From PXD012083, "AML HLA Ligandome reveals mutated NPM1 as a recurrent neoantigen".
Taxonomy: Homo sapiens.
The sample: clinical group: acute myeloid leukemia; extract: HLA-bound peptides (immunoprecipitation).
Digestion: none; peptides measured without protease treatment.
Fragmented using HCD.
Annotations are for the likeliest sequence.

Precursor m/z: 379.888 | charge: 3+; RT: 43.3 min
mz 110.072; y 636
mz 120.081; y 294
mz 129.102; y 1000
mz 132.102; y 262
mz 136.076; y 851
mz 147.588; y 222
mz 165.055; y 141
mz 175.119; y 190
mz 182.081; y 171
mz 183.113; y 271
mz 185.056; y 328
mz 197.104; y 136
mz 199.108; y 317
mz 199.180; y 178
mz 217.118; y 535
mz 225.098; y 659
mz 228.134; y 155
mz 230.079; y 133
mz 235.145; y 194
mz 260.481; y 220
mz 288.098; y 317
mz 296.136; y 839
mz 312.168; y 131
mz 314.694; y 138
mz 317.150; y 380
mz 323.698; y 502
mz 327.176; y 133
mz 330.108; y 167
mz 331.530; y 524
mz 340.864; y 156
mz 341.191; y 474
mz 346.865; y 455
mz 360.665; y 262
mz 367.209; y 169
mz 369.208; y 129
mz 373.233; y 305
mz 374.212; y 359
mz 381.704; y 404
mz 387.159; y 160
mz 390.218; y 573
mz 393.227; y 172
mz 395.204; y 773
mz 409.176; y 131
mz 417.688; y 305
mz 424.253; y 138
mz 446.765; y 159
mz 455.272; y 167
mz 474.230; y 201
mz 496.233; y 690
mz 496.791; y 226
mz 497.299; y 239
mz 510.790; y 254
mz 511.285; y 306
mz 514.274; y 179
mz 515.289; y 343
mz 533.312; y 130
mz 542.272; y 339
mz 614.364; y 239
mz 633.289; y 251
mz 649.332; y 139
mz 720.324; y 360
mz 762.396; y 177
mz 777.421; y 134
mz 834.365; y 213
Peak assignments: 110.072 (immonium H) | 147.588 (b2++) | 228.134 (y2-H2O) | 312.168 (b5++) | 374.212 (prec-NH3+++) | 381.704 (b6-NH3++) | 390.218 (b6++) | 446.765 (b7++) | 510.790 (b8++) | 762.396 (b6-NH3)
Assignment: HRLTDRLQV [probable]
Modifications: none
Chemical formula: C48H84N18O14
Explained intensity: 16%
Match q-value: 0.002
From protein: Serine/threonine-protein kinase pim-2 (PIM2, Q9P1W9)
Residues: 50-58
Organism: Homo sapiens
Order not fixed by the main ion series: H1-R2, L3-D5